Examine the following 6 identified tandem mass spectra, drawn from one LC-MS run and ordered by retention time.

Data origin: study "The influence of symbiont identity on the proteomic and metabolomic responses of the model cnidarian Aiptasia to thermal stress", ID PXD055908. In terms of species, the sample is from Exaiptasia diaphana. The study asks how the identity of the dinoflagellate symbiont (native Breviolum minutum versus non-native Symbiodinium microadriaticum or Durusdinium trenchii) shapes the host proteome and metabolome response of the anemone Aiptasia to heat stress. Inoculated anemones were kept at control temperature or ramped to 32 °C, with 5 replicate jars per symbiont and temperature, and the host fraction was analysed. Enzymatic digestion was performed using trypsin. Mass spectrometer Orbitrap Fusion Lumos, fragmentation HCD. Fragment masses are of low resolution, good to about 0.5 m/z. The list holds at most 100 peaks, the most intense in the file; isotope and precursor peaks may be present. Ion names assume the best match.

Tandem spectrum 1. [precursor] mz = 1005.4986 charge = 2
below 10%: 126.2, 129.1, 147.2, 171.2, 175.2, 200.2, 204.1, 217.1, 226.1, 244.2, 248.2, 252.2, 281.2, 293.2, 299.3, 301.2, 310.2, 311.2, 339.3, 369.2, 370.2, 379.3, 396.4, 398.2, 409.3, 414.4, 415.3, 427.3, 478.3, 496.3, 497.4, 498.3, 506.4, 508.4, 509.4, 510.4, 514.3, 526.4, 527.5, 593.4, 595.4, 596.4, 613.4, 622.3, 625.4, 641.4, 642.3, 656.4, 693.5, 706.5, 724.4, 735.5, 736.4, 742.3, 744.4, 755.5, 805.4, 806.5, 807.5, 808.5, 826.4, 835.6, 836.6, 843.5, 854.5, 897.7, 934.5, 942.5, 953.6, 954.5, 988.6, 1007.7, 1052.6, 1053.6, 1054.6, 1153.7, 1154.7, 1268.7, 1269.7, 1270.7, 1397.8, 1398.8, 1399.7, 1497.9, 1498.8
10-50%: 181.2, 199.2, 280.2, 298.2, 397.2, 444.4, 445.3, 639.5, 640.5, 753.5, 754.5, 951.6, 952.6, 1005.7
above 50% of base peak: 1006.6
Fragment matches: 147.2 y1 +K, 248.2 y2 +T, 444.4 y4 +PV, 656.4 y6 +PD, 753.5 y7 +P, 854.5 y8 +T, 951.6 y9 +P, 1052.6 y10 +T, 1153.7 y11 +T, 1268.7 y12 +D, 1397.8 y13 +E, 897.7 y17(2+), 217.1 b2 +SE, 415.3 b4 +PT, 514.3 b5 +V, 613.4 b6 +V, 742.3 b7 +E, 129.1 y1-H2O, 427.3 y4-NH3, 735.5 y7-H2O, 836.6 y8-H2O, 934.5 y9-NH3, 199.2 b2-H2O, 397.2 b4-H2O, 496.3 b5-H2O, 595.4 b6-H2O, 724.4 b7-H2O
Best candidate: SEPTVVEDTTPTPPDPVTK (99%)

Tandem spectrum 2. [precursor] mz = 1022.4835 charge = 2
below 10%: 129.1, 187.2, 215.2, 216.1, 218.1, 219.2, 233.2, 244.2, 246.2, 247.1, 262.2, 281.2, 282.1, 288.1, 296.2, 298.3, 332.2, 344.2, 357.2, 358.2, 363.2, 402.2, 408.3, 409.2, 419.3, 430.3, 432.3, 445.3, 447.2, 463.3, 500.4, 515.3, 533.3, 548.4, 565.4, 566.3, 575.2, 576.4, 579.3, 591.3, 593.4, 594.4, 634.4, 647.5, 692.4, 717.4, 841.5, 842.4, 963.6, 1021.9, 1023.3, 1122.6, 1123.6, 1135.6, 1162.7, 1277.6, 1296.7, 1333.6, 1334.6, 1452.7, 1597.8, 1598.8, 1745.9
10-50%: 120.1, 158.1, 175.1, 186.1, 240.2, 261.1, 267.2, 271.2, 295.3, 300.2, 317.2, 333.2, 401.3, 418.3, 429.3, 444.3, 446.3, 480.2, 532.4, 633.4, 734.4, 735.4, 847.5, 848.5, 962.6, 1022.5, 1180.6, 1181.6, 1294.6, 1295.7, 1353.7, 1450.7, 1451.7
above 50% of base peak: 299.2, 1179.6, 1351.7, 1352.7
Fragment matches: 175.1 y1 +R, 246.2 y2 +A, 317.2 y3 +A, 418.3 y4 +T, 532.4 y5 +N, 633.4 y6 +T, 734.4 y7 +T, 847.5 y8 +I, 962.6 y9 +D, 1122.6 y10 +C(cam), 1179.6 y11 +G, 1294.6 y12 +D, 1351.7 y13 +G, 1450.7 y14 +V, 1597.8 y15 +F, 186.1 b2 +NA, 299.2 b3 +I, 446.3 b4 +F, 593.4 b5 +F, 692.4 b6 +V, 401.3 y4-NH3, 515.3 y5-NH3, 717.4 y7-NH3, 1277.6 y12-NH3, 1333.6 y13-H2O, 281.2 b3-H2O, 282.1 b3-NH3, 429.3 b4-NH3, 576.4 b5-NH3, 271.2 a3, 565.4 a5, 158.1 a2 or y1-NH3, 120.1 immonium F, 402.2 y4-NH3 M+1, 430.3 b4-NH3 M+1, 447.2 b4 M+1, 533.3 y5 M+1, 634.4 y6 M+1, 735.4 y7 M+1, 848.5 y8 M+1, 963.6 y9 M+1, 1123.6 y10 M+1, 1180.6 y11 M+1, 1295.7 y12 M+1, 1352.7 y13 M+1, 1451.7 y14 M+1, 1598.8 y15 M+1
Best candidate: NAIFFVGDGC(cam)DITTNTAAR picked at isotope +1 (99%)

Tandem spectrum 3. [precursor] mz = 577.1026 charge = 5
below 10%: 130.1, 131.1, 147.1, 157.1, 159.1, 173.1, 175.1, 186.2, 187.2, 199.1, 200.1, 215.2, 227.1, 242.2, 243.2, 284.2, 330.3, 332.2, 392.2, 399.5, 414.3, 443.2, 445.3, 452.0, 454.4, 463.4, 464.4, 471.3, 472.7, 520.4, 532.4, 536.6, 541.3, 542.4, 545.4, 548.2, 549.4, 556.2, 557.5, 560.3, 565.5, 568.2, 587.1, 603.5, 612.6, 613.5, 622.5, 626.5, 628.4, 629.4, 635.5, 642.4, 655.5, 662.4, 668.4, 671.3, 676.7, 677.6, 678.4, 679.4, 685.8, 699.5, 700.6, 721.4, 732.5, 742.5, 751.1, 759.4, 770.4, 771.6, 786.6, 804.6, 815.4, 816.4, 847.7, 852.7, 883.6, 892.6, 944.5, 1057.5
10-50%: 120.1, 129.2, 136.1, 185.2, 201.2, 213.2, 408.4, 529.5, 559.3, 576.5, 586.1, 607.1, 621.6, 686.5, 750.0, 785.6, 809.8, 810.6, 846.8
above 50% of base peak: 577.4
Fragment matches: 147.1 y1 +K, 284.2 y2 +H, 678.4 y5 +HQE, 815.4 y6 +H, 408.4 y6(2+), 944.5 y7 +E, 1057.5 y8 +L, 529.5 y8(2+), 586.1 y9(2+) +L, 621.6 y10(2+) +A, 750.0 y13(2+) +GAE, 785.6 y14(2+) +A, 892.6 y16(2+) +DV, 213.2 b2 +VL, 454.4 b4 +IQ, 549.4 b10(2+), 607.1 b11(2+) +D, 129.2 y1-H2O, 185.2 a2, 541.3 y4 or b5, 679.4 y5 M+1
Best candidate: VLIQSDELAKDVAGAEALLEHHQEHK picked at isotope +1 (99%)

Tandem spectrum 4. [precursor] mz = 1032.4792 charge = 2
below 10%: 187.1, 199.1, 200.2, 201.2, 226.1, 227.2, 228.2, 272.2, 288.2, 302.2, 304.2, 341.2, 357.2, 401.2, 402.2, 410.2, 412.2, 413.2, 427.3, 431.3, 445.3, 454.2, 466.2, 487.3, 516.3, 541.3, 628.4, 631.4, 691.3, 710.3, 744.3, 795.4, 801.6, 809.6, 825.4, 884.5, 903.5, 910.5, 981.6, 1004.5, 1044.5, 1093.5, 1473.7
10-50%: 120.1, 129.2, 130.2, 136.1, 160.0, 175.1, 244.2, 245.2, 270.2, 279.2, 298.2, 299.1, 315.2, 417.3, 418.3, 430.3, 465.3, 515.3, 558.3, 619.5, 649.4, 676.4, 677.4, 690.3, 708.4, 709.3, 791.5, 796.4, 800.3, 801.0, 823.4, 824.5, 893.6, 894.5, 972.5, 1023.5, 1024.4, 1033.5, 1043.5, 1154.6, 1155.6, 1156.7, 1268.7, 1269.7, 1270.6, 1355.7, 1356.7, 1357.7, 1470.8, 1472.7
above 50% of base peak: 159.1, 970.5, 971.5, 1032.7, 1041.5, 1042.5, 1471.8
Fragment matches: 175.1 y1 +R, 304.2 y2 +E, 417.3 y3 +L, 619.5 y5 +SD, 676.4 y6 +G, 823.4 y7 +F, 970.5 y8 +F, 1041.5 y9 +A, 1154.6 y10 +L, 1268.7 y11 +N, 1355.7 y12 +S, 1470.8 y13 +D, 279.2 b2 +YD, 465.3 b3 +W, 708.4 b5 +KD, 795.4 b6 +S, 1093.5 b9 +NLA, 515.3 y4-NH3, 690.3 b5-H2O, 1004.5 b8-H2O, 120.1 immonium F, 159.1 immonium W, 418.3 y3 M+1
Best candidate: YDWKDSNLAFFGSDLER picked at isotope +1 (90%) / YDWKDSN(deam)LAFFGSDLER (10%)
Either deamidation, or the instrument picked a heavier isotope.

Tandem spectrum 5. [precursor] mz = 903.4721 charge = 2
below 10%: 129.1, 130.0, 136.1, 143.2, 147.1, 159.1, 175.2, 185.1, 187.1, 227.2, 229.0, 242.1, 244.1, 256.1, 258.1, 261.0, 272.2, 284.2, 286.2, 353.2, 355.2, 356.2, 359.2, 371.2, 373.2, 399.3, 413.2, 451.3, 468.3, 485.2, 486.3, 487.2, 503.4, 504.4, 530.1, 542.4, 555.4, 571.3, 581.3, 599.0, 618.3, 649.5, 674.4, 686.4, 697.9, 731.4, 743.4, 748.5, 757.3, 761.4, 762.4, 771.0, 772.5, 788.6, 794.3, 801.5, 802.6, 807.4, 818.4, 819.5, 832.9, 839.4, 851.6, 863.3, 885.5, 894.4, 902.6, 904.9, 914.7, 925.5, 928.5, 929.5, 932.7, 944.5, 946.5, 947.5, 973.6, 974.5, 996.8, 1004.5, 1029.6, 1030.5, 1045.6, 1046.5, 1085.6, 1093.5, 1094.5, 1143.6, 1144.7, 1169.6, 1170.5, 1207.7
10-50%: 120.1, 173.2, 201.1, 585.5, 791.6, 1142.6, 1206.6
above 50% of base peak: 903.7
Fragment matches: 147.1 y1 +K, 503.4 y4 +DLQ, 618.3 y5 +D, 731.4 y6 +L, 818.4 y7 +S, 946.5 y8 +Q, 1093.5 y9 +M(ox), 1206.6 y10 +L, 201.1 b2 +SI, 486.3 b5 +IDG, 129.1 y1-H2O, 468.3 b5-H2O, 581.3 b6-H2O, 173.2 a2, 286.2 a3, 571.3 a6, 1094.5 y9 M+1, 1207.7 y10 M+1
Best candidate: SIIDGILM(ox)QSLDDLQK picked at isotope +1 (99%)

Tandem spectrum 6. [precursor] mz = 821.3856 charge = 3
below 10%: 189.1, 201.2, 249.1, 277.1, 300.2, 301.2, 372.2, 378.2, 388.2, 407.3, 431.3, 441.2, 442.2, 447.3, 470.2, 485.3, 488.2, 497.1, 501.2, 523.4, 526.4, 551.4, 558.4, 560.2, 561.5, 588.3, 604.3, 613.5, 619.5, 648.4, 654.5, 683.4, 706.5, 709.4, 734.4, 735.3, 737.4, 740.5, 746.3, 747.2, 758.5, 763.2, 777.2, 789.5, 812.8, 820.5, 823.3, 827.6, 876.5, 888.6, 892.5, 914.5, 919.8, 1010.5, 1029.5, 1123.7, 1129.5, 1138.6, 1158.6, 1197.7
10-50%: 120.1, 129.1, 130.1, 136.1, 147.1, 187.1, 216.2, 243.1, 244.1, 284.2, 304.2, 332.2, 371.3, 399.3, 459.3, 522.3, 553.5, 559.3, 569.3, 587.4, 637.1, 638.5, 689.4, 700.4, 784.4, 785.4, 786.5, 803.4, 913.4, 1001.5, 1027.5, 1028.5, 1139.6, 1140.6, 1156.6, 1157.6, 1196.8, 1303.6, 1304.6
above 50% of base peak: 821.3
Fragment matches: 147.1 y1 +K, 407.3 y3 +FL, 522.3 y4 +D, 784.4 y6 +FD, 913.4 y7 +E, 1027.5 y8 +N, 1156.6 y9 +E, 1303.6 y10 +F, 189.1 b2 +ST, 431.3 b4 +LE, 488.2 b5 +G, 587.4 b6 +V, 700.4 b7 +I, 129.1 y1-H2O, 1138.6 y9-H2O, 284.2 b3-H2O, 470.2 b5-H2O, 569.3 b6-H2O, 1140.6 b12-H2O, 559.3 a6, 120.1 immonium F, 588.3 b6 M+1, 785.4 y6 M+1, 914.5 y7 M+1, 1028.5 y8 M+1, 1157.6 y9 M+1, 1304.6 y10 M+1
Best candidate: STLEGVISQGDAFENEFDDFLK picked at isotope +1 (99%)